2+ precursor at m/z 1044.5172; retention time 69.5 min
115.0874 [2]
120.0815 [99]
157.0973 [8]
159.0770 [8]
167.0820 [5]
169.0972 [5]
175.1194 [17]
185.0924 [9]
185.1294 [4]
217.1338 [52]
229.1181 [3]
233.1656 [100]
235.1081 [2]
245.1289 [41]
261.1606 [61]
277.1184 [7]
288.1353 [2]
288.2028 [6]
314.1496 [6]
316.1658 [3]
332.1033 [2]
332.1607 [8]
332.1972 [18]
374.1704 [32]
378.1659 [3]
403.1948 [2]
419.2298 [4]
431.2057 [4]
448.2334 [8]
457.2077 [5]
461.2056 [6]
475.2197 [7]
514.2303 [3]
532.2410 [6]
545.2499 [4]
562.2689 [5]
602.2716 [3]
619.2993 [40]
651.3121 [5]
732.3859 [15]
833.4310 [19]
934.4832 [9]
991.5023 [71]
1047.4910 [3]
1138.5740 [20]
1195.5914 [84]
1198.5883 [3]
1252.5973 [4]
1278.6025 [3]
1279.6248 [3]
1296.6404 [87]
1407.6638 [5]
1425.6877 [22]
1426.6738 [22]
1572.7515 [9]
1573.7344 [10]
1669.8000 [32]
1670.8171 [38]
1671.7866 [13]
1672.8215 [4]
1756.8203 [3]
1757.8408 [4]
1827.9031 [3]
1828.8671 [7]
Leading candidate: FIASPFETGFGTTIGNC[+57.0215]LR
Est. probability: 0.99
Modifications: carbamidomethylation on C17; Molecular formula: C94H142N24O28S; Calculated mass: 2087.0146 Da; Share of listed intensity explained: 89%; Cleavages seen: 16 of 18; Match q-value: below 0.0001; Protein match: DNA-directed RNA polymerase subunit alpha (rpoA, A0A0B7GX48); Position in protein: 30-48; Precursor neutral mass: 2087.020 Da
Ions assigned:
120.08 F immonium
157.10 internal-SP-28
159.08 internal-AS
167.08 internal-SP-18
175.12 y1
185.09 internal-SP
185.13 internal-IA
217.13 internal-PF-28
233.17 a2
245.13 internal-PF
261.16 b2
277.12 internal-FE
288.20 y2
314.15 internal-SPF-18
332.10 internal-GNC[+57.0215]
332.16 internal-SPF
332.20 b3
374.17 internal-PFE
378.17 internal-FET
419.23 b4
431.21 y3-17
448.23 y3
461.21 internal-SPFE
475.22 internal-PFET
532.24 internal-PFETG
545.25 y4-17
602.27 y5-17
619.30 y5
732.39 y6
833.43 y7
934.48 y8
991.50 y9
1138.57 y10
1195.59 y11
1279.62 y12-17
1296.64 y12
1407.66 y13-18
1425.69 y13
1572.75 y14
1669.80 y15
1670.82 y15 isotope
1756.82 y16

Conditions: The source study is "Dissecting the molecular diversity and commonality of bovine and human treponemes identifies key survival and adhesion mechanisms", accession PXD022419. The sample: material: cell pellet. The sample was digested using trypsin. Note that the instrument was Q Exactive.